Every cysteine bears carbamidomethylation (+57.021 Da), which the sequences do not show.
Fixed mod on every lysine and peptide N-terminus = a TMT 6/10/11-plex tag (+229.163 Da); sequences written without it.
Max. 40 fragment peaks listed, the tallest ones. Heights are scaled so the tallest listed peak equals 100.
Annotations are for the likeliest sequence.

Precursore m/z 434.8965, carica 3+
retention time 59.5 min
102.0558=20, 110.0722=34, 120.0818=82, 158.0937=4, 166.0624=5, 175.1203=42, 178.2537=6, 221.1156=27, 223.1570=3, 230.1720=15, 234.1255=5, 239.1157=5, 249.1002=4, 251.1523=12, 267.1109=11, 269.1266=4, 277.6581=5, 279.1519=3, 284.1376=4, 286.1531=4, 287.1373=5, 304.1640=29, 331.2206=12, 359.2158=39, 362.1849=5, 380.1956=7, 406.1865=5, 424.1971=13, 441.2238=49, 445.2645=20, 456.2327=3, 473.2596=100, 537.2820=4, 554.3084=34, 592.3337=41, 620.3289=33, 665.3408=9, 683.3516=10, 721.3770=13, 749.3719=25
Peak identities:
m/z 102.0558: Imm-E
m/z 110.0722: Imm-H
m/z 120.0818: Imm-F
m/z 158.0937: y1-NH3
m/z 175.1203: y1
m/z 221.1156: y3++
m/z 223.1570: internal-LH-CO
m/z 230.1720: tag ion
m/z 239.1157: internal-HE-CO
m/z 249.1002: internal-HE-H2O
m/z 251.1523: internal-LH
m/z 267.1109: internal-HE
m/z 277.6581: y4++
m/z 286.1531: y2-H2O
m/z 287.1373: y2-NH3
m/z 304.1640: y2
m/z 331.2206: a1
m/z 359.2158: b1
m/z 362.1849: internal-ELH-H2O
m/z 380.1956: internal-ELH
m/z 424.1971: y3-NH3
m/z 441.2238: y3
m/z 445.2645: a2
m/z 456.2327: b2-NH3
m/z 473.2596: b2
m/z 537.2820: y4-NH3
m/z 554.3084: y4
m/z 592.3337: a3
m/z 620.3289: b3
m/z 665.3408: y5-H2O
m/z 683.3516: y5
m/z 721.3770: a4
m/z 749.3719: b4
Call: ENFELHER
Match confidence: confident, 99%
Modifications: only the fixed ones
Formula: C54[13C]4H88N15[15N]O18
Share of listed intensity explained: 96%
Bonds covered: 7 of 7
Protein's organism: Desulfitobacterium hafniense
Measured neutral mass: 1301.668 Da

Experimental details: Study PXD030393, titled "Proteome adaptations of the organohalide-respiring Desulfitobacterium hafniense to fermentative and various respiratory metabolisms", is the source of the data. Organism: Desulfitobacterium hafniense DCB-2. Conditions of this sample: strain: DCB-2; material: cells; extract: OFF-Gel peptide fraction; fraction: 03. Enzyme used for proteolysis: trypsin. Instrument: Orbitrap Fusion Lumos, HCD.